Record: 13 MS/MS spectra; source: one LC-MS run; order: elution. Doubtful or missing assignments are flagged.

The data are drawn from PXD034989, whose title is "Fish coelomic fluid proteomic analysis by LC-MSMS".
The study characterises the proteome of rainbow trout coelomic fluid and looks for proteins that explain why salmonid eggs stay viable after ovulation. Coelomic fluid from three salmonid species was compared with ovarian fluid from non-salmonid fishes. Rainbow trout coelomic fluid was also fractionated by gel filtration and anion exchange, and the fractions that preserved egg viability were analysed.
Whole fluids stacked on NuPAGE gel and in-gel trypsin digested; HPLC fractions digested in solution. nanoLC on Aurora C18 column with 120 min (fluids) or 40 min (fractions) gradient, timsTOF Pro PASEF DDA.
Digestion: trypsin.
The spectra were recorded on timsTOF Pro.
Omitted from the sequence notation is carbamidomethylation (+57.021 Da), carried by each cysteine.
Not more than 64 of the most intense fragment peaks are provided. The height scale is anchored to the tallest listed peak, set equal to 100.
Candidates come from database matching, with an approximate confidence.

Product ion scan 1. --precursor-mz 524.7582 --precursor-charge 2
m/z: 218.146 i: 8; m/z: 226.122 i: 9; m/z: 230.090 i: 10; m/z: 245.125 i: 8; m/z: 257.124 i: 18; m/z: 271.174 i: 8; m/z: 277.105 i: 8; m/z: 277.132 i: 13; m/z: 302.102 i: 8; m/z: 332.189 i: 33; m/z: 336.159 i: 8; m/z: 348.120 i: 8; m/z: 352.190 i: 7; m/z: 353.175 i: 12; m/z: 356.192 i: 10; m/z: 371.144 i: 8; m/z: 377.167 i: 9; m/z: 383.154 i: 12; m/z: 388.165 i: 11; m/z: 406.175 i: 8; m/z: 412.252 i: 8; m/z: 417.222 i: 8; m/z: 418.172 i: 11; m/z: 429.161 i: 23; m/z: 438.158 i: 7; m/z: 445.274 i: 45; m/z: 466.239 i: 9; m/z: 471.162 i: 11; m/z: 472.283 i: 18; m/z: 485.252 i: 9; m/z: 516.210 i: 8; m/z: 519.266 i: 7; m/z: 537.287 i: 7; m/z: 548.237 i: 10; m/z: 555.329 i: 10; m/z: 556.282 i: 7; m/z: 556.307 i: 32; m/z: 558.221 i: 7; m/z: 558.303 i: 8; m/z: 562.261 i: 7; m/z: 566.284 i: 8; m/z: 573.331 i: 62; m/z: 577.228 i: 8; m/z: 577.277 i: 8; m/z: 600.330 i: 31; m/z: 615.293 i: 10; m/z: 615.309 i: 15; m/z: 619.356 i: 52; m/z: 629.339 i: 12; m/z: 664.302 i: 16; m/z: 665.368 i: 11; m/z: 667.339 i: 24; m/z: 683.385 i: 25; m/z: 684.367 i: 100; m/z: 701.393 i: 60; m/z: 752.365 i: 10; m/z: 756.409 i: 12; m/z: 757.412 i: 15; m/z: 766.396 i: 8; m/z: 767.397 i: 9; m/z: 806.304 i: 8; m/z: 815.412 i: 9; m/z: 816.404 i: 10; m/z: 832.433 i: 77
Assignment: SEMQQLNAK [highly likely]
Annotation:
- y2, 218.146
- y3, 332.189
- b3, 348.120
- int(QLN), 356.192
- int(MQQ), 388.165
- y4, 445.274
- y5-NH3, 556.307
- y5, 573.331
- y6-NH3, 684.367
- y6, 701.393
- y7-NH3, 815.412
- y7, 832.433

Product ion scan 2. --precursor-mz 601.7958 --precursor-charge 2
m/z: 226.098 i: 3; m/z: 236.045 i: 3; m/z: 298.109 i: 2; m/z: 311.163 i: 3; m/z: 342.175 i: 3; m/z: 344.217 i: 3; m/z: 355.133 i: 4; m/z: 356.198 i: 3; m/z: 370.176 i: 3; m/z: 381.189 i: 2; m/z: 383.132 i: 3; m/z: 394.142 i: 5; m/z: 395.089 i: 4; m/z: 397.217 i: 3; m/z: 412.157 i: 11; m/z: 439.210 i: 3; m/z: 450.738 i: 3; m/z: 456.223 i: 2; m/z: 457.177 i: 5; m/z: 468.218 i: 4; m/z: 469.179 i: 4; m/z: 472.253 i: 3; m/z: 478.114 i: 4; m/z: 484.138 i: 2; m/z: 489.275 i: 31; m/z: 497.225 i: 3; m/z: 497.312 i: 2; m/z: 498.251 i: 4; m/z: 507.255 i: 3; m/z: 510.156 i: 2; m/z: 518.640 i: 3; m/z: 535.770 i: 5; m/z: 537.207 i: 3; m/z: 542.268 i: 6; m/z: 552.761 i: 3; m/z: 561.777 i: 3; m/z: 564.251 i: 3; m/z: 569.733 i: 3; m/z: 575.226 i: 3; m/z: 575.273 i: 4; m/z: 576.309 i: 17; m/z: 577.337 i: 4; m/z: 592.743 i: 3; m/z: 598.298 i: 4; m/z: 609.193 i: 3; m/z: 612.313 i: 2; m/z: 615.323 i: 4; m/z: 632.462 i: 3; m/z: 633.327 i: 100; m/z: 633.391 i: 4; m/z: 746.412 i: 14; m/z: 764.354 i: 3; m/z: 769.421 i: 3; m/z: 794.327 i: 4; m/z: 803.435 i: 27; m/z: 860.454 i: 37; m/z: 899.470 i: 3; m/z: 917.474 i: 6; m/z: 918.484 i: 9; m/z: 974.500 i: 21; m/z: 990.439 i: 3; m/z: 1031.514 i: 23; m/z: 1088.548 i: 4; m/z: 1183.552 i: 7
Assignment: NNNNLQDSGVK [more likely than not]
Annotation:
- int(NLQ), 356.198
- int(NNNL), 456.223
- y10-H2O^2, 535.770
- y6, 633.327
- y7, 746.412
- y8, 860.454
- y9, 974.500
- y10, 1088.548

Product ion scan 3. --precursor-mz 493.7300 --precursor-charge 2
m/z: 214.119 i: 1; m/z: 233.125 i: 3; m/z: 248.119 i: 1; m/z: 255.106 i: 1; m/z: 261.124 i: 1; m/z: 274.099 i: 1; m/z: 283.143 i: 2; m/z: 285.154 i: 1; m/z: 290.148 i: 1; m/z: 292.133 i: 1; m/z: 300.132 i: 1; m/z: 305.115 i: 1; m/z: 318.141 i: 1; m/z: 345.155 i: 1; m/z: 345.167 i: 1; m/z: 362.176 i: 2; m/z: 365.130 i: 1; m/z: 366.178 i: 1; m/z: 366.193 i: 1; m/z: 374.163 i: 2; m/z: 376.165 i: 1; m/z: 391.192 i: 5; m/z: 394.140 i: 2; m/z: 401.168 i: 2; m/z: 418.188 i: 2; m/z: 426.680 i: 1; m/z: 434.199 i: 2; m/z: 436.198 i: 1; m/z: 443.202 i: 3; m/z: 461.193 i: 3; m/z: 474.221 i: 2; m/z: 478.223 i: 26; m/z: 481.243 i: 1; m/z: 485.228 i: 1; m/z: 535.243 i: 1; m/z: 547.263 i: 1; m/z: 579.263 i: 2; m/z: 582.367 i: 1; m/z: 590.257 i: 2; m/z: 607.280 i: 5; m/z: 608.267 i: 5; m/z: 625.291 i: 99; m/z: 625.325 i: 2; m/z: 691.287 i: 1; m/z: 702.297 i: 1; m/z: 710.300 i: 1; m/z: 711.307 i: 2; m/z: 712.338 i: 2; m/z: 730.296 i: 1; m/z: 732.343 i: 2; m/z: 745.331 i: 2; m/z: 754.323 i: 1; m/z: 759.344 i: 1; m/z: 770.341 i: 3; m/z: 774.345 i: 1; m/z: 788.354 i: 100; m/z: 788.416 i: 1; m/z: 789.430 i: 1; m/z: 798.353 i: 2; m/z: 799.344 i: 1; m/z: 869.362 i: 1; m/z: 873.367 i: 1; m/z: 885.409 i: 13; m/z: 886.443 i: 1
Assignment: TPYFSTDR [highly likely]
Annotation:
- int(PY-CO), 233.125
- int(PY), 261.124
- y2, 290.148
- y3-NH3, 374.163
- y3, 391.192
- y7-H2O^2, 434.199
- y7^2, 443.202
- y4-NH3, 461.193
- y4, 478.223
- y5-H2O, 607.280
- y5-NH3, 608.267
- y5, 625.291
- y6-H2O, 770.341
- y6, 788.354
- y7, 885.409

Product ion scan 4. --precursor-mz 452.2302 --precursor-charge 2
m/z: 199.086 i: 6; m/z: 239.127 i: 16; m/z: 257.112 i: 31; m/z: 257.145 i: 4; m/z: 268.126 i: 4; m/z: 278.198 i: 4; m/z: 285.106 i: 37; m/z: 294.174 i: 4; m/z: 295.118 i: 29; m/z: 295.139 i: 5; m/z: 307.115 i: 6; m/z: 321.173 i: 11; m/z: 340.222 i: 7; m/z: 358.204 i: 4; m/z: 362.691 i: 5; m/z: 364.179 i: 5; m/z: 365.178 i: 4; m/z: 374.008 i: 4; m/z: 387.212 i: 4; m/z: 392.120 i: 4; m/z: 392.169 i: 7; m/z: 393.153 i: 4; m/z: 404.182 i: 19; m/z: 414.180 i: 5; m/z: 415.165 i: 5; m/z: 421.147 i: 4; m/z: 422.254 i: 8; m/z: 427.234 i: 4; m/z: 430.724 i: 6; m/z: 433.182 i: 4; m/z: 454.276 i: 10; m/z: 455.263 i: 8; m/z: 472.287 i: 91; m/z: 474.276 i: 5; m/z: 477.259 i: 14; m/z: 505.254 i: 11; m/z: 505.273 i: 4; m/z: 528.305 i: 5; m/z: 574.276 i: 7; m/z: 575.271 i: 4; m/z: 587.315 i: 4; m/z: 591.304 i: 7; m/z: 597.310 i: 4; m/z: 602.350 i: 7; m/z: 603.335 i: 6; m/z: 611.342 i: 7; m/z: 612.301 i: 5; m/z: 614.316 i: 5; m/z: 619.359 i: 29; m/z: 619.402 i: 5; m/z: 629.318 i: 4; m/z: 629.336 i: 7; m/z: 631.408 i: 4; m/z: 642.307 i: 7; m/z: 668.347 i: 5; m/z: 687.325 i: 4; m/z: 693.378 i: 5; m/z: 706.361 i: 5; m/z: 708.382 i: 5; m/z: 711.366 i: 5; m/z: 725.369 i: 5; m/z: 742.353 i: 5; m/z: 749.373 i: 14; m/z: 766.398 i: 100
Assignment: HM[Oxidation]FPTVR [about even]
Annotation:
- a2, 257.112
- b2, 285.106
- y3-NH3, 358.204
- b6^2, 365.178
- int(M[Oxidation]FP), 392.169
- a3, 404.182
- y4-H2O, 454.276
- y4-NH3, 455.263
- y4, 472.287
- y5, 619.359
- y6-NH3, 749.373
- y6, 766.398

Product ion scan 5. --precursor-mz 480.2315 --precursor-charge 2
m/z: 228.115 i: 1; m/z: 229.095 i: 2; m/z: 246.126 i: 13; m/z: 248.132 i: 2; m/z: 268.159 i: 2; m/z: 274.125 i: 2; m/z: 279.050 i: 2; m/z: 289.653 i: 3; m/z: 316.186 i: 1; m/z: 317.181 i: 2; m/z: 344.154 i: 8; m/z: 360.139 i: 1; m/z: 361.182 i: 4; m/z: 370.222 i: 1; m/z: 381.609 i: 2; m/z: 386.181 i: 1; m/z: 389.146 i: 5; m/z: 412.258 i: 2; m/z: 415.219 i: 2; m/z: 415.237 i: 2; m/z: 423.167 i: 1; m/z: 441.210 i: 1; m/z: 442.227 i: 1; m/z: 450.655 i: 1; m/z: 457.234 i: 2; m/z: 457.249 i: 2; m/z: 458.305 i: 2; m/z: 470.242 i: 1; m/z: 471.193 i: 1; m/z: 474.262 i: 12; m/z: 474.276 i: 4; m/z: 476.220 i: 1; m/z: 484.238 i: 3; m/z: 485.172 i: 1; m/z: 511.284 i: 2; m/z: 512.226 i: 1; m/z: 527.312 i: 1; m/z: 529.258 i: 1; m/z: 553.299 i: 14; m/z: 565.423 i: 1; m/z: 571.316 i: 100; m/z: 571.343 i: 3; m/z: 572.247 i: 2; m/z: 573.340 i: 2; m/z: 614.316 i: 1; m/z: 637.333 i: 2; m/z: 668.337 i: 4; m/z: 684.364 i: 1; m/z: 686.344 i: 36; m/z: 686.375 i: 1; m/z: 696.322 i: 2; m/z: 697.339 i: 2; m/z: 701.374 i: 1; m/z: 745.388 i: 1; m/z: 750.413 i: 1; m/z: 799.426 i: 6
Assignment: CIDPIGER [highly likely]
Annotation:
- a2, 246.126
- b2, 274.125
- y3-NH3, 344.154
- y3, 361.182
- b3, 389.146
- y4-NH3, 457.234
- y4, 474.262
- y5-H2O, 553.299
- y5, 571.316
- y6-H2O, 668.337
- y6, 686.344
- y7, 799.426

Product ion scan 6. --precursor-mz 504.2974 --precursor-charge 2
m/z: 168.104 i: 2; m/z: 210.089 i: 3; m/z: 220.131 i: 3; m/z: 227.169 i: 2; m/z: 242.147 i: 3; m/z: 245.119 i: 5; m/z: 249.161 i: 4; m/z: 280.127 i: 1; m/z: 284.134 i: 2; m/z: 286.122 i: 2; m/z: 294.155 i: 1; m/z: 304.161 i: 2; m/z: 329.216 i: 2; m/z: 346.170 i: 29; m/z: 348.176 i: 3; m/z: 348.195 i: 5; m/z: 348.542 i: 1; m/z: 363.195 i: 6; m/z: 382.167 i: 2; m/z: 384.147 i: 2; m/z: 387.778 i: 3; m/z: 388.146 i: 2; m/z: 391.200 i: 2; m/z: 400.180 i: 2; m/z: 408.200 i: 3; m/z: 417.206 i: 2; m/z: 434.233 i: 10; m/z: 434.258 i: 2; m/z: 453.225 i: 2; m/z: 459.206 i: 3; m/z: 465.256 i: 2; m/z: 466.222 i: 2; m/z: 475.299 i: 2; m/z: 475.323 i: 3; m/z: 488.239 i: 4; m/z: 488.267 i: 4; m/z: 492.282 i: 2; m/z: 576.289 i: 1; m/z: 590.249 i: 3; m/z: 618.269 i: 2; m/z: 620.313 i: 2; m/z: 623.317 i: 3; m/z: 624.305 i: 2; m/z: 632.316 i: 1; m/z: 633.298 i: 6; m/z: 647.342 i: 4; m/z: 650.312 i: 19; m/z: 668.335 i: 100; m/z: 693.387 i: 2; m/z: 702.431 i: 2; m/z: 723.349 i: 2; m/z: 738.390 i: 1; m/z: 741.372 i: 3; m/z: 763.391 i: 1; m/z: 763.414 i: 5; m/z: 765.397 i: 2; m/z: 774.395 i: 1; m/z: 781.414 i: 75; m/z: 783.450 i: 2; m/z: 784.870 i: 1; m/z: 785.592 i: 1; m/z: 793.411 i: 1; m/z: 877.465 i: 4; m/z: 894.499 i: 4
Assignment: LLIYAATSR [highly likely]
Annotation:
- y2-NH3, 245.119
- y3-NH3, 346.170
- y3, 363.195
- y4-NH3, 417.206
- y4, 434.233
- y5-NH3, 488.239
- y6, 668.335
- y7, 781.414
- y8-NH3, 877.465
- y8, 894.499

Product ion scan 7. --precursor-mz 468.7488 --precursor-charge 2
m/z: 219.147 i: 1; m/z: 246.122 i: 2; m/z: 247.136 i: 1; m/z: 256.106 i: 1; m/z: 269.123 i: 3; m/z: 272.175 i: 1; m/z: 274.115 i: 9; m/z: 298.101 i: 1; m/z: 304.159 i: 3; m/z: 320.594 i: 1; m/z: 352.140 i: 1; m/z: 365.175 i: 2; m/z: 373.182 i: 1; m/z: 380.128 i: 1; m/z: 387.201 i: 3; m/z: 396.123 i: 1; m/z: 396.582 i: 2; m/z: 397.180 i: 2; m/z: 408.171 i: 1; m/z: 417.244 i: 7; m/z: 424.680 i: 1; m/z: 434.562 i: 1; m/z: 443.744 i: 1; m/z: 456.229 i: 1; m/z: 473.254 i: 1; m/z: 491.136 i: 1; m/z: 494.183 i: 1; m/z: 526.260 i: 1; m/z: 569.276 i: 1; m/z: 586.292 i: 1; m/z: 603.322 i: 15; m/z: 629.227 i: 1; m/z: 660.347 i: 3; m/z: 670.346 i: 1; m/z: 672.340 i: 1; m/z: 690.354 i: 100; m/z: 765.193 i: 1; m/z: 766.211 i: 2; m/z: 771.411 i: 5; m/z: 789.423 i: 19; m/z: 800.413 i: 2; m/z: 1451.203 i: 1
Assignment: FVSWIER [highly likely]
Annotation:
- a2, 219.147
- int(SW-CO), 246.122
- int(SW-H2O), 256.106
- int(SW), 274.115
- y2, 304.159
- int(SWI), 387.201
- y3, 417.244
- y4-NH3, 586.292
- y4, 603.322
- y5-H2O, 672.340
- y5, 690.354
- y6-H2O, 771.411
- y6, 789.423

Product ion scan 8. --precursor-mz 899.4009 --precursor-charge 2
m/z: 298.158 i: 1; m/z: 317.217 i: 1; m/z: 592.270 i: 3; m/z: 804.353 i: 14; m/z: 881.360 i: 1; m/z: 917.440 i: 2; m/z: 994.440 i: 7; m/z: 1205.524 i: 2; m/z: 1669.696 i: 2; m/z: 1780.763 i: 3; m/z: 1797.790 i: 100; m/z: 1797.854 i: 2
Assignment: KWDYCQIPDCDGLK [highly likely]
Annotation:
- b2-NH3, 298.158
- y3, 317.217
- y5, 592.270
- y7, 804.353
- b6, 881.360
- y8, 917.440
- b7, 994.440
- y10, 1205.524
- y13, 1669.696
- precursor, 1797.790

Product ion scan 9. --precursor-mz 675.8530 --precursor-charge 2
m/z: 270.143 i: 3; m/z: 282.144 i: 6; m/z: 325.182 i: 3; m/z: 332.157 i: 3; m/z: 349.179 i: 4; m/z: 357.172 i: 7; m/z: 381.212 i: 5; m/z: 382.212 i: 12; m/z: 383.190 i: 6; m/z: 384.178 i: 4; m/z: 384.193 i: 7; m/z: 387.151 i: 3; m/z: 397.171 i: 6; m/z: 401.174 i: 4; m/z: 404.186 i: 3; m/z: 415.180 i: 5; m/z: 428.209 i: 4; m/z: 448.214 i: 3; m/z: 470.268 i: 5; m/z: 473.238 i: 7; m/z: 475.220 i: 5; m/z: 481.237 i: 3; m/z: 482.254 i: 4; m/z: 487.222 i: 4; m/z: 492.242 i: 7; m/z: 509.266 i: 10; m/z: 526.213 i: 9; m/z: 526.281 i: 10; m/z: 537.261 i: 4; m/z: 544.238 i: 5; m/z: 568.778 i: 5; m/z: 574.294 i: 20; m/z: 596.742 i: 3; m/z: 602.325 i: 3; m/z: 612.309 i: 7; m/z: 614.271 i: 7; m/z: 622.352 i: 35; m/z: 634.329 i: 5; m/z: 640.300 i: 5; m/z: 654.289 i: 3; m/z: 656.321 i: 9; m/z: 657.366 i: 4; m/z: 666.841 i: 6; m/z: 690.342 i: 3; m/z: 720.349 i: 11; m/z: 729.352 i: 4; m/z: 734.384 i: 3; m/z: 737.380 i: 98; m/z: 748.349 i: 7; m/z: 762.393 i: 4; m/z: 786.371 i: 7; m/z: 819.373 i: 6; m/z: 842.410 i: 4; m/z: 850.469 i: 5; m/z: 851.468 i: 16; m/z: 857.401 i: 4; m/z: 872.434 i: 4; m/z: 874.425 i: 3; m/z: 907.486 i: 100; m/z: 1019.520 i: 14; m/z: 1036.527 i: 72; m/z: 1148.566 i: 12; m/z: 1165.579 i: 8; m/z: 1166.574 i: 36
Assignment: VNMVGIDIFTNK [more likely than not]
Annotation:
- y4-NH3, 492.242
- y4, 509.266
- y5, 622.352
- precursor-H2O^2, 666.841
- y6-NH3, 720.349
- b7, 729.352
- y6, 737.380
- y7, 850.469
- y8, 907.486

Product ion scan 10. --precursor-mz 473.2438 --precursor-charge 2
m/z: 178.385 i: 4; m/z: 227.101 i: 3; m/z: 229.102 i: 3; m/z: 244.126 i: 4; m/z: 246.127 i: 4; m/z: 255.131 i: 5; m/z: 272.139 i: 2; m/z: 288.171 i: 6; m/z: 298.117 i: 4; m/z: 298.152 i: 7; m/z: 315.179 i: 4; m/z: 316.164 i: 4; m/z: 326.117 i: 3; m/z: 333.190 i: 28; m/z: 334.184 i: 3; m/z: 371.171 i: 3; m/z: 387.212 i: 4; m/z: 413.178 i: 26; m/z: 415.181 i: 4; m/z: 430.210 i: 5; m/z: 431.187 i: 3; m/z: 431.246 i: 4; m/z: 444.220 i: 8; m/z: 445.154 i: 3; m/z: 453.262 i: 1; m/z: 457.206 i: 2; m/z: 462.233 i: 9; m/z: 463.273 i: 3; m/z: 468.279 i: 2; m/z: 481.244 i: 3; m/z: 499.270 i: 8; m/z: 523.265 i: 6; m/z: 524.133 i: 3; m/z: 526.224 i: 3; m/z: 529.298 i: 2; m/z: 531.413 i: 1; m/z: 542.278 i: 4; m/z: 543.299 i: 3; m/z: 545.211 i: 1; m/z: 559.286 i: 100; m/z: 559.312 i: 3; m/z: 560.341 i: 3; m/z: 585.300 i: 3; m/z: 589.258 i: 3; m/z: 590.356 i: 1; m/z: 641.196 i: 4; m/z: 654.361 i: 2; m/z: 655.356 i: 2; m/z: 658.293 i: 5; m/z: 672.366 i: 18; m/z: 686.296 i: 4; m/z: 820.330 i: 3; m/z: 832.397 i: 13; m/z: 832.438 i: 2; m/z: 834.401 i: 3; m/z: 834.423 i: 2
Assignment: ICLPEWK [highly likely]
Annotation:
- int(PE), 227.101
- a2, 246.127
- y2-H2O, 315.179
- y2-NH3, 316.164
- y2, 333.190
- int(CLP), 371.171
- int(PEW), 413.178
- y3-H2O, 444.220
- y3, 462.233
- y4, 559.286
- y5-H2O, 654.361
- y5, 672.366
- y6, 832.397

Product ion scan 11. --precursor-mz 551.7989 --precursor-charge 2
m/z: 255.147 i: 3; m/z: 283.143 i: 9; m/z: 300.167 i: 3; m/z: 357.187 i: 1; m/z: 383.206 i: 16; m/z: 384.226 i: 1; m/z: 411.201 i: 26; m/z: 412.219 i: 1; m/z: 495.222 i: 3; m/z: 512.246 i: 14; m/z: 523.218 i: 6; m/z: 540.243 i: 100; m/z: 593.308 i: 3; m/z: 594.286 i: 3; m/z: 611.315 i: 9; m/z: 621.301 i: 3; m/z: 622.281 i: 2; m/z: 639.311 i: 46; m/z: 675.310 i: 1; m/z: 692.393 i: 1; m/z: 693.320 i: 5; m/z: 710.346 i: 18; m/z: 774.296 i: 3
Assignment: no peptide assigned

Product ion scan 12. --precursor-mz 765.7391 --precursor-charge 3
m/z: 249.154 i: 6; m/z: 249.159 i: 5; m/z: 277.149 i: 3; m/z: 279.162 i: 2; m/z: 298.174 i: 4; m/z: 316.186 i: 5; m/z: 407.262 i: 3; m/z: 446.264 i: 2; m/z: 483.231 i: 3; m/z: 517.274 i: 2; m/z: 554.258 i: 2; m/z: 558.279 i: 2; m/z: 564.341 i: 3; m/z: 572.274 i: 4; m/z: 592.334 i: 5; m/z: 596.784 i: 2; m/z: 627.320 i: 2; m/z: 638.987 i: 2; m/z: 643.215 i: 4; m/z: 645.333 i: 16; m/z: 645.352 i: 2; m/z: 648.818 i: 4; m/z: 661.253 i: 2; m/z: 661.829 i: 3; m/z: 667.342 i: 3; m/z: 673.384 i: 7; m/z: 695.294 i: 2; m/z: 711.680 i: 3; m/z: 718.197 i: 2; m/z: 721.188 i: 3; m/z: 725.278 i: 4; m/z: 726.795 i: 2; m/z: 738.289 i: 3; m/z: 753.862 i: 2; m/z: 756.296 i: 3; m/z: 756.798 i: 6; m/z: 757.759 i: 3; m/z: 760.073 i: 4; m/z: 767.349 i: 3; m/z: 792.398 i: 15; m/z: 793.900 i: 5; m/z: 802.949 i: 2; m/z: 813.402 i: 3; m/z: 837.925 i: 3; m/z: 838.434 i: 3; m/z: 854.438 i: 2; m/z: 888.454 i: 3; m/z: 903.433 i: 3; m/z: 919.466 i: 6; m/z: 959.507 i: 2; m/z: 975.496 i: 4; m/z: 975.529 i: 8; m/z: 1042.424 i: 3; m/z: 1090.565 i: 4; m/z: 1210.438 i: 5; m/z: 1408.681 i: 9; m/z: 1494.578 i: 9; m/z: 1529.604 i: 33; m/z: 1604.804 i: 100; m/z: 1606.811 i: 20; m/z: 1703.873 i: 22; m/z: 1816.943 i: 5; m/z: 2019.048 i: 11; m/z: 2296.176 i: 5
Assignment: YLTTLVPVSGSSGLQFPTHYK [almost certain]
Annotation:
- a2, 249.159
- int(LTT-H2O), 298.174
- int(LTT), 316.186
- int(FPTH), 483.231
- y8^2, 517.274
- a5, 564.341
- b5, 592.334
- y5-H2O, 627.320
- y5, 645.333
- b6-H2O, 673.384
- y6, 792.398
- y15-H2O^2, 793.900
- y7-NH3, 903.433
- y18^2, 959.507
- y9, 1090.565
- y13, 1408.681
- y15, 1604.804
- y16, 1703.873
- y17, 1816.943
- y19, 2019.048

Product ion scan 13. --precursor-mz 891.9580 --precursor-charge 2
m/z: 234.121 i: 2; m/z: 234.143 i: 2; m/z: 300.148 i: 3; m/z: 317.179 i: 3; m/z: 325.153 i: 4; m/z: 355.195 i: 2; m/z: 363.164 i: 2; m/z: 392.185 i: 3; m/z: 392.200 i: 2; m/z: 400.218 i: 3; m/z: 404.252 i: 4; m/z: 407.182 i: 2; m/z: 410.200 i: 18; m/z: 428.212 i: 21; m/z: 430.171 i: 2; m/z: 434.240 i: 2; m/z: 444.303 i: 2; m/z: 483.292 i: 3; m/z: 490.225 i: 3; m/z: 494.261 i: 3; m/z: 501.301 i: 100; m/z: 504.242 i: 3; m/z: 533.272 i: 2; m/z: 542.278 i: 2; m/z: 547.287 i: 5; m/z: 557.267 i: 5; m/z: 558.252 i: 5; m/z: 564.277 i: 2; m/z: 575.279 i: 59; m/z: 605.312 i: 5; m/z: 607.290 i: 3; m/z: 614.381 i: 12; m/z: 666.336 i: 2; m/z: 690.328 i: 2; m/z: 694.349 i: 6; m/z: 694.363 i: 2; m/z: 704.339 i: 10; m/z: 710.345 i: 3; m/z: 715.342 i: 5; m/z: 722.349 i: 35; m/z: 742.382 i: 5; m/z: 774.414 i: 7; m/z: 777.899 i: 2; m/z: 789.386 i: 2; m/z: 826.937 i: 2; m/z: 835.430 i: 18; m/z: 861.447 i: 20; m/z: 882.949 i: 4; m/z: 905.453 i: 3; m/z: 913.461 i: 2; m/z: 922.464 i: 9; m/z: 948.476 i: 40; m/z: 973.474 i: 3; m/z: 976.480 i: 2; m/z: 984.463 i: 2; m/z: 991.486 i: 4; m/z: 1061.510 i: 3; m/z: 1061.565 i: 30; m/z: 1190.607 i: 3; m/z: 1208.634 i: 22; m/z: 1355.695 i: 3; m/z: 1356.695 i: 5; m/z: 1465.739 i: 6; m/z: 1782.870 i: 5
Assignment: unassigned